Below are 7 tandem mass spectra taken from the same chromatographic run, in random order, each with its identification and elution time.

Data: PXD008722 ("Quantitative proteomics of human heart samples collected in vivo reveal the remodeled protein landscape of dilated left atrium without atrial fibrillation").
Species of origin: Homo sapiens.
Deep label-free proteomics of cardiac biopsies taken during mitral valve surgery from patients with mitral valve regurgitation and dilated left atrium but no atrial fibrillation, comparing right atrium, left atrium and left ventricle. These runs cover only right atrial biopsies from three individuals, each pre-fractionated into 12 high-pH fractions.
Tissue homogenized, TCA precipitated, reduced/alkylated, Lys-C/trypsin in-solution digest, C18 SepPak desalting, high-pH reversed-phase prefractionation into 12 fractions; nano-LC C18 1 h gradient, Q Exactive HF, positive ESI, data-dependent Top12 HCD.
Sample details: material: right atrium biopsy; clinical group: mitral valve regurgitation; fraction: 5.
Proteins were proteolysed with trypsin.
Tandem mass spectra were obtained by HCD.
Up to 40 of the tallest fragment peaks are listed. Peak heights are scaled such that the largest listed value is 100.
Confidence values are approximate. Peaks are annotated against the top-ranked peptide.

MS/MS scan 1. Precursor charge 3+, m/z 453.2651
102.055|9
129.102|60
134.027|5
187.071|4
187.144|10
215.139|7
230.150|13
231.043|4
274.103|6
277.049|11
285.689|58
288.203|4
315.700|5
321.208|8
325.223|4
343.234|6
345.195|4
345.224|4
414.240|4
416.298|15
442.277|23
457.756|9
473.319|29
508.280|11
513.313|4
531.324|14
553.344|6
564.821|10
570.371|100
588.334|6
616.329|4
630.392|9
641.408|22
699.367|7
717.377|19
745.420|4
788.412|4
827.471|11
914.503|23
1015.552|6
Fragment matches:
E immonium	102.06
y1-H2O	129.10
internal GE	187.07
internal LT-CO	187.14
internal LT	215.14
b2	230.15
internal SGE	274.10
y5^2	285.69
y6^2	321.21
b3-H2O	325.22
b3	343.23
y8^2	414.24
y3	416.30
y9^2	457.76
y4	473.32
y10^2	508.28
y5-NH3	553.34
y11^2	564.82
y5	570.37
b6	588.33
y6	641.41
b7-H2O	699.37
b7	717.38
b8	788.41
y8	827.47
y9	914.50
y10	1015.55
Hits:
1) TKLTSGEAPGIRK, 0.99
Elution time: 11.7 minutes

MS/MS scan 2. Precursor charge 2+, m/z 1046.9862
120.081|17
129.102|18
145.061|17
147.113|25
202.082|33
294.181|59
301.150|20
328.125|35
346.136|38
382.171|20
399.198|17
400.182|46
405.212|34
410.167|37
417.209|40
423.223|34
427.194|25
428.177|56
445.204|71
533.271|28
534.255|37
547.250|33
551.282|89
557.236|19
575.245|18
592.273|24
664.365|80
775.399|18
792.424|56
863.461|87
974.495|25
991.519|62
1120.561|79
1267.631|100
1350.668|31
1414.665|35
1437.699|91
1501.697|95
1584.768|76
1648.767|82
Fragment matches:
F immonium	120.08
y1-H2O	129.10
b2	145.06
y1	147.11
internal SN	202.08
y2	294.18
internal SNV	301.15
b4-H2O	328.13
b4	346.14
y3-H2O	405.21
a5	417.21
y3	423.22
b5-H2O	427.19
b5-NH3	428.18
b5	445.20
y4-H2O	533.27
y4-NH3	534.26
y4	551.28
b6-NH3	575.25
b6	592.27
y5	664.37
y6-NH3	775.40
y6	792.42
y7	863.46
y8-NH3	974.50
y8	991.52
y9	1120.56
y10	1267.63
y11-CH4SO	1350.67
y11	1414.67
y12-CH4SO	1437.70
y12	1501.70
y13-CH4SO	1584.77
y13	1648.77
Hits:
1) GSSNVFSM(ox)FEQAQIQEFK, 0.99
Elution time: 52.8 minutes

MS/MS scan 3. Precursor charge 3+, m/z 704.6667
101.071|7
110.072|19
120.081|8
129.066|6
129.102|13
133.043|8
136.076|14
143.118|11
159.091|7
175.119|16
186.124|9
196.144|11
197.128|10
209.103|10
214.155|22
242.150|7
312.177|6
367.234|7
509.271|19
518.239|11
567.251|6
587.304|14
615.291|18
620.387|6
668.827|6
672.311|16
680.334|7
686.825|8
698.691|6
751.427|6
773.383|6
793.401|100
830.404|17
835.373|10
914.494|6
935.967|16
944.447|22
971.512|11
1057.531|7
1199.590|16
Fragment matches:
Q immonium	101.07
H immonium	110.07
F immonium	120.08
C(cam) immonium	133.04
W immonium	159.09
y1	175.12
a2	186.12
y2	312.18
b5	567.25
y4	587.30
b6	680.33
y5	773.38
y6	830.40
y7	944.45
y8	1057.53
Hits:
1) NVHTDIQSC(cam)LNGWFQHR, 0.99
Further peaks fit a co-eluting peptide: QIGIDPPRGVLMYGPPGC(cam)GK (3+), giving b2 242.15, y5 518.24, y6 615.29, y7 672.31, y8 835.37
Elution time: 44.5 minutes

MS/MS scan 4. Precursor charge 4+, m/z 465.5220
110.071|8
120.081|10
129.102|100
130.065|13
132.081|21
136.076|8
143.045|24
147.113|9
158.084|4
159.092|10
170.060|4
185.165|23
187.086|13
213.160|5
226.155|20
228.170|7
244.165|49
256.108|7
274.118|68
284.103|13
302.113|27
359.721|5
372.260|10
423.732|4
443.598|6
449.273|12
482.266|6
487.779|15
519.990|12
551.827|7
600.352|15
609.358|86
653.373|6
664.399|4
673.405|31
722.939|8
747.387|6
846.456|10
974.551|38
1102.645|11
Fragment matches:
H immonium	110.07
y1-H2O	129.10
y1	147.11
W immonium	159.09
internal LV-CO	185.17
internal LV	213.16
y2-H2O	226.16
internal VK	228.17
y2	244.17
a2	274.12
b2-H2O	284.10
b2	302.11
y3	372.26
y11^3	449.27
y13^3	519.99
y9-H2O^2	551.83
y10-H2O^2	600.35
y10^2	609.36
y11-H2O^2	664.40
y11^2	673.41
y12^2	722.94
internal PIRDQH	747.39
y9-H2O	1102.65
Hits:
1) DWLVKPIRDQHVKPK, 0.99
Elution time: 21.5 minutes

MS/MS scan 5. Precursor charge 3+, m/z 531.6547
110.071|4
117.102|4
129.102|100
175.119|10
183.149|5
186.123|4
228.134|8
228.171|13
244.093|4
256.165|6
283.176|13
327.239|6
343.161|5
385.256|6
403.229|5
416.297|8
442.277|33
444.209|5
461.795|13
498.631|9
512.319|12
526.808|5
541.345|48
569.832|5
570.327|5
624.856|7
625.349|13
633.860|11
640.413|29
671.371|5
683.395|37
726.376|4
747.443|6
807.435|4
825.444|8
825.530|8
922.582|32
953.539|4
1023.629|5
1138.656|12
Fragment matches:
y1	175.12
internal GK	186.12
internal VQ	228.13
b2	228.17
internal QD	244.09
internal VVG	256.17
internal PGK	283.18
b3	327.24
internal VQD	343.16
y3	385.26
y4	442.28
internal VQDT	444.21
y9^2	461.80
y14^3	498.63
y10^2	512.32
b10^2	526.81
y5	541.35
y11^2	569.83
b5	570.33
y12-H2O^2	624.86
y12-NH3^2	625.35
y12^2	633.86
y6	640.41
b6	671.37
y13^2	683.40
y14^2	747.44
b8-H2O	807.44
b8	825.44
y8	825.53
y9	922.58
b9	953.54
y10	1023.63
y11	1138.66
Hits:
1) VKVQDTPGKVVGPIR, 0.99
Elution time: 20.5 minutes

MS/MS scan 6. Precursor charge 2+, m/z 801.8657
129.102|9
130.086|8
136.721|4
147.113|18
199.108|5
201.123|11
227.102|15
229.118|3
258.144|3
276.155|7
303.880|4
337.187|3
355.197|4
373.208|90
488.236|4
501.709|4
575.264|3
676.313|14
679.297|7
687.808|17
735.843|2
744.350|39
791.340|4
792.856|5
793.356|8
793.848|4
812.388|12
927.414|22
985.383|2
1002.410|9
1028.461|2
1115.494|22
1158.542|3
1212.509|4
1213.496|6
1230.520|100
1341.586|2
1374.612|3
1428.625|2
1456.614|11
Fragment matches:
y1-H2O	129.10
y1-NH3	130.09
y1	147.11
internal PE-CO	199.11
a2	201.12
internal PE	227.10
b2	229.12
y2-H2O	258.14
y2	276.16
y3-H2O	355.20
y3	373.21
y4	488.24
y5	575.26
y6	676.31
y12-NH3^2	679.30
y12^2	687.81
y13-NH3^2	735.84
y13^2	744.35
y7	791.34
precursor-H2O^2	792.86
precursor-NH3^2	793.36
b7	812.39
b8	927.41
b9	1028.46
b10	1115.49
b11-H2O	1212.51
b11-NH3	1213.50
b11	1230.52
y12	1374.61
a13	1428.63
b13	1456.61
Hits:
1) DLPNRTDDTSDPEK, 0.99
Elution time: 13.6 minutes

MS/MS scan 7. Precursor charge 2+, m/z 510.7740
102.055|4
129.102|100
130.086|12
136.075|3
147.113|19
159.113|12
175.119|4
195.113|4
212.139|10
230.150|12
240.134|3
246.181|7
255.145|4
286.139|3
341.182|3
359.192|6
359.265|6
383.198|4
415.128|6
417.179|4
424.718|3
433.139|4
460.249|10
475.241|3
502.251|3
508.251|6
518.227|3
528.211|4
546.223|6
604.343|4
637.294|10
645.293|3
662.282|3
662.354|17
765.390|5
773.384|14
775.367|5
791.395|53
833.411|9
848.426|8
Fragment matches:
E immonium	102.06
y1-H2O	129.10
y1-NH3	130.09
y1	147.11
b2-H2O	212.14
b2	230.15
y2	246.18
b3-H2O	341.18
b3	359.19
y3	359.27
internal GMDL	417.18
internal EGMD	433.14
y8^2	460.25
b6	662.28
y6	662.35
y7-H2O	773.38
b7	775.37
y7	791.40
Hits:
1) TKEGMDLVK, 0.99
Elution time: 14.5 minutes